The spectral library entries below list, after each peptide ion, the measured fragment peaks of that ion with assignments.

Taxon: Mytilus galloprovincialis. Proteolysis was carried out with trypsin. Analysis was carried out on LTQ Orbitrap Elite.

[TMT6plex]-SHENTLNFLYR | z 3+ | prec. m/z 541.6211
102.054 <372> (imm E)
110.071 <339> (imm H)
111.055 <44>
120.081 <205> (imm F)
136.075 <194> (imm Y)
158.092 <75> (y(1)-NH3)
171.076 <38>
175.119 <367> (y(1))
175.156 <48>
187.144 <77>
188.103 <39> (internal-NT-CO)
198.087 <65> (internal-NT-H2O)
206.092 <52>
213.637 <53>
216.097 <39> (internal-NT)
226.082 <57>
228.134 <91> (internal-LN)
230.170 <281> (tag ion)
234.123 <181> (internal-NF-CO)
248.180 <74>
249.159 <40>
251.247 <319>
255.261 <278>
257.255 <388>
259.274 <476>
261.160 <40> (internal-FL)
262.119 <151> (internal-NF)
284.160 <43>
289.207 <89> (a(1))
317.202 <302> (b(1))
321.156 <228> (y(2)-NH3)
329.180 <57> (internal-NTL)
338.181 <251> (y(2))
375.202 <149> (internal-LNF)
376.276 <110>
426.267 <252> (a(2))
436.250 <59> (b(2)-H2O)
451.266 <219> (y(3))
454.261 <911> (b(2))
555.307 <64> (a(3))
583.304 <306> (b(3))
598.333 <411> (y(4))
600.330 <57>
608.317 <63>
695.351 <129> (y(5)-NH3)
697.346 <270> (b(4))
712.377 <1000> (y(5))
723.344 <201>
754.366 <68>
770.399 <43> (a(5))
780.387 <42> (b(5)-H2O)
798.389 <50> (b(5))
825.458 <369> (y(6))
829.487 <42>
876.643 <46>
905.448 <39>
926.505 <247> (y(7))
1040.550 <167> (y(8))
1063.462 <45>
1113.937 <39>
1120.282 <43>
1253.276 <47>
1389.865 <51>
1545.042 <50>
Posterior probability: 0.99

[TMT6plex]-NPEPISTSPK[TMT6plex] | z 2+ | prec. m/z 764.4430
173.150 <46>
175.156 <66>
183.149 <91> (internal-PI-CO)
186.153 <32>
188.160 <79>
199.108 <52> (internal-PE-CO)
211.144 <75> (internal-PI)
227.103 <118> (internal-PE)
230.170 <1000> (tag ion)
253.241 <965>
255.261 <989>
259.274 <789>
280.166 <47> (internal-PIS-H2O)
298.177 <61> (internal-PIS)
316.218 <377> (a(1))
324.156 <54> (internal-PEP)
344.213 <970> (b(1))
351.311 <73>
376.275 <106> (y(1))
386.262 <37>
437.240 <40> (internal-PEPI)
441.266 <122> (b(2))
473.328 <903> (y(2))
542.314 <284> (a(3))
553.285 <58> (b(3)-NH3)
560.360 <382> (y(3))
570.308 <550> (b(3))
595.229 <41>
661.408 <228> (y(4))
667.360 <86> (b(4))
704.413 <32>
748.441 <646> (y(5))
752.453 <66> (a(5))
773.646 <32>
780.443 <91> (b(5))
804.457 <41>
861.523 <90> (y(6))
867.479 <85> (b(6))
953.356 <42>
958.577 <877> (y(7))
960.072 <32>
968.524 <67> (b(7))
1028.556 <51>
1038.541 <63>
1055.556 <169> (b(8))
1069.600 <32> (y(8)-H2O)
1087.616 <45> (y(8))
1119.257 <32>
1156.645 <41>
1170.620 <42>
1184.671 <568> (y(9))
1216.692 <40>
1237.355 <37>
1238.279 <33>
1298.707 <129>
1329.242 <45>
1352.740 <41>
1355.742 <44>
1369.748 <104>
1370.754 <385>
1373.757 <243>
1403.834 <36>
1472.096 <35>
1501.085 <44>
Posterior probability: 0.99

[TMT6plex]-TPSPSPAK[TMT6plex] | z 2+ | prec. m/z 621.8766
110.071 <47>
120.081 <22>
157.097 <67> (internal-PS-CO)
173.150 <71>
176.160 <77>
185.092 <102> (internal-PS)
186.153 <36>
188.160 <63>
230.170 <882> (tag ion)
253.242 <765>
255.249 <45>
257.255 <828>
259.197 <33>
259.262 <33>
259.275 <834>
264.135 <25>
272.125 <22> (internal-SPS)
287.192 <185>
302.220 <24>
303.223 <482> (a(1))
313.208 <28>
330.270 <23>
331.218 <551> (b(1))
349.231 <22>
349.306 <98>
353.182 <32> (internal-PSPA)
369.178 <34> (internal-PSPS)
376.276 <235> (y(1))
447.314 <55> (y(2))
487.309 <80> (a(3))
502.281 <36>
515.303 <173> (b(3))
544.366 <784> (y(3))
570.321 <26>
571.325 <73>
574.332 <28>
631.399 <201> (y(4))
641.381 <45>
655.359 <36>
659.359 <25>
671.395 <65> (a(5))
683.372 <28>
699.391 <114> (b(5))
710.439 <36> (y(5)-H2O)
727.444 <36>
728.452 <832> (y(5))
755.410 <94>
758.417 <36>
773.473 <31>
814.485 <33>
815.483 <281> (y(6))
867.475 <31> (b(7))
885.484 <32>
894.527 <61> (y(7)-H2O)
911.534 <25>
912.535 <1000> (y(7))
1013.581 <138>
1039.591 <29>
1041.585 <70>
1043.597 <34>
1067.603 <66>
1084.624 <126>
1085.622 <660>
1087.626 <208>
Posterior probability: 0.99